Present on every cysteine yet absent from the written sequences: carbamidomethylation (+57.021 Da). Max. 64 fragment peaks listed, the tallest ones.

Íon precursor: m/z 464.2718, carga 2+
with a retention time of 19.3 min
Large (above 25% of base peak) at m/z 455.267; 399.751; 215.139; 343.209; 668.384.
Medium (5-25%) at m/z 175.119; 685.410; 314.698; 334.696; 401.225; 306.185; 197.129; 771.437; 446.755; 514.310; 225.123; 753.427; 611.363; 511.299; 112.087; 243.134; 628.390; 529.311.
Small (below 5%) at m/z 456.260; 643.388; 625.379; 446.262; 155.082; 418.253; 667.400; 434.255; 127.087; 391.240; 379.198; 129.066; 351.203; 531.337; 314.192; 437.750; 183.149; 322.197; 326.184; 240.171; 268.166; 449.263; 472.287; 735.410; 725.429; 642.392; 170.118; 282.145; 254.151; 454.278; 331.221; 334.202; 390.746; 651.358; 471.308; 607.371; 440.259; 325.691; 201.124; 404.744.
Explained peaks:
- y1, 175.12
- y2, 331.22
- y3, 418.25
- y4, 531.34
- y5, 628.39
- y5(2+), 314.70
- y6, 685.41
- y6(2+), 343.21
- y7(2+), 399.75
- b2, 243.13
- b7, 753.43
- y2-NH3, 314.19
- y3-NH3, 401.23
- y4-NH3, 514.31
- y5-NH3, 611.36
- y5-NH3(2+), 306.19
- y6-H2O, 667.40
- y6-NH3, 668.38
- y6-H2O(2+), 334.20
- y6-NH3(2+), 334.70
- y7-H2O(2+), 390.75
- y7-NH3(2+), 391.24
- b2-H2O, 225.12
- b3-H2O, 282.15
- b4-H2O, 379.20
- b7-H2O, 735.41
- a2, 215.14
- a7, 725.43
- precursor-H2O(2+), 455.27
- GP-CO internal, 127.09
- GP internal, 155.08
- LS internal, 201.12
- IGP internal, 268.17
- PLSR internal, 454.28
- Imm-R-NH3, 112.09
Interpretation: EIGPLSRR - secure, 99%
Modifications: none
Molecular formula: C39H70N14O12
Calculated monoisotopic mass: 926.5298 Da
Mass error: -0.8 ppm
Matched intensity: 85%
Backbone bonds with an ion: 7 of 7
Order taken from the database: none

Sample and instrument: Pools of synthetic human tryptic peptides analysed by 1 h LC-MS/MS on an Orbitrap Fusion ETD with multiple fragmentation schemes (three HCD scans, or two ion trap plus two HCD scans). The fragments were produced by HCD. Material: synthetic peptides.